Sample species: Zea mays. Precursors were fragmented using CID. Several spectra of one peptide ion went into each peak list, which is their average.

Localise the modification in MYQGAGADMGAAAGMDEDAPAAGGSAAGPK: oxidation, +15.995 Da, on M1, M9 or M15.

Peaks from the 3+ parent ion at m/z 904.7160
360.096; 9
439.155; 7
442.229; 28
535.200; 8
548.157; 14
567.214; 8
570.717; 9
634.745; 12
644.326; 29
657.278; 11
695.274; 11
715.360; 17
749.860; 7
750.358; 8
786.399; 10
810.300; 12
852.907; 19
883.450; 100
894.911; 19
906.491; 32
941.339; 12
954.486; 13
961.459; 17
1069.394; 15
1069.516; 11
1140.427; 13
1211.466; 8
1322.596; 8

Localized to M1: M[Oxidation]YQGAGADMGAAAGMDEDAPAAGGSAAGPK. b5 at 567.214, b7 at 695.274 and b8 at 810.300: consistent with M1, not with M9. Evidence: b9 at 941.339, b11 at 1069.394 and b12 at 1140.427. Fits M1. Does not fit M15.

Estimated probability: 0.99
Marked peaks: 360.096 (int. DED), 439.155 (b3), 442.229 (y11++), 567.214 (b5), 644.326 (y8), 695.274 (b7), 715.360 (y9), 786.399 (y10), 810.300 (b8), 883.450 (y11), 941.339 (b9), 954.486 (y12), 1069.394 (b11), 1069.516 (y13), 1140.427 (b12), 1211.466 (b13)